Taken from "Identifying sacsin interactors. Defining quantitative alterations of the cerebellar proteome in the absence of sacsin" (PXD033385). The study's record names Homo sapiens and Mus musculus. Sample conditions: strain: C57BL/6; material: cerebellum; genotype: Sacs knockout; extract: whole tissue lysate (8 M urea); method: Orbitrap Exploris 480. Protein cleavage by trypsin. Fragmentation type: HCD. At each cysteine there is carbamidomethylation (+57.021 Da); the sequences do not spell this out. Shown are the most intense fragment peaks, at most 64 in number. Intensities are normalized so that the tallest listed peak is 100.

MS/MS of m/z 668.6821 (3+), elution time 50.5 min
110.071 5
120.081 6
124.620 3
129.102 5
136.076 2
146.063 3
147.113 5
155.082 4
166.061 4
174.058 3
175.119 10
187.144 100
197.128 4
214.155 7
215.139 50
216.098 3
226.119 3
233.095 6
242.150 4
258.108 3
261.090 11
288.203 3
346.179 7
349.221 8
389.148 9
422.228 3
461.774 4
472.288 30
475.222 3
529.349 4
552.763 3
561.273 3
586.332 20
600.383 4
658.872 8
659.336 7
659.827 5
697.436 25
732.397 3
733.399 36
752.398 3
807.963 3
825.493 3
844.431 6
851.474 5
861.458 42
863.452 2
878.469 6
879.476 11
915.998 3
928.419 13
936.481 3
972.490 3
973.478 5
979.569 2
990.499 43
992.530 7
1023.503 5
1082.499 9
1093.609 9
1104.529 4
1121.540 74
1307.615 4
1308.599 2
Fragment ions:
- 175.12: y1
- 529.35: y5
- 600.38: y6
- 697.44: y7
- 349.22: y7^2
- 825.49: y9
- 461.77: y10^2
- 979.57: y11
- 807.96: y17^2
- 851.47: y18^2
- 916.00: y19^2
- 174.06: b1
- 928.42: b8
- 1082.50: b10
- 1307.62: b13
- 146.06: a1
Candidate peptides:
1. (ac)-MESGPRVEPGPGAPAAVLAR - very likely
Elemental formula: C86H142N26O27S
Calculated monoisotopic mass: 2003.0258 Da
Mass error: -0.7 ppm
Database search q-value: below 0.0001
Protein's organism: Mus musculus
Observed mass: 2003.024 Da
Likely interfering peptide: TIMEQFNPSLR, 2+, precursor 668.34. Ions: b2 215.14, y2 288.20, b3 346.18, y4 472.29, b4 475.22, y5 586.33, y6 733.40, y7 861.46, y8 990.50, y9 1121.54